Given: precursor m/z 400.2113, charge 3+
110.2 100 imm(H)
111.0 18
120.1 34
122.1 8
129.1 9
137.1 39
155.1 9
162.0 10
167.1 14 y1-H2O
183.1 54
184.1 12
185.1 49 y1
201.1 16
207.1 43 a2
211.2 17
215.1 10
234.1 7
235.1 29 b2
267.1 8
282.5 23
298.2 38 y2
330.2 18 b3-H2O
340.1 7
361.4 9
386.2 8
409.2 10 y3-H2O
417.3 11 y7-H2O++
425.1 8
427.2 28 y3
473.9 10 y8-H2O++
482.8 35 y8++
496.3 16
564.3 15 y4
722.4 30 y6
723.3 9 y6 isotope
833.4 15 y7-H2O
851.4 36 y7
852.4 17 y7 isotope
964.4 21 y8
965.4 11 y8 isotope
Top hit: HPLEGTHELR(+10.01)
Match probability: 0.99
Next best: none in contention
Elemental formula: C45[13C]6H81N13[15N]4O16
Calculated monoisotopic mass: 1197.6130 Da
Mass error: -0.8 ppm
Cleavages seen: 7 of 9
Order not fixed by the main ion series: H1-P2, G5-T6

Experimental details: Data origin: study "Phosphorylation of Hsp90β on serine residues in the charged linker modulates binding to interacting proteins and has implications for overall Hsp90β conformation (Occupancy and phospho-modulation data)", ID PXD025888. Taxonomy: Homo sapiens. Measured on Orbitrap Fusion. Expect fragment mass errors of up to 0.5 m/z.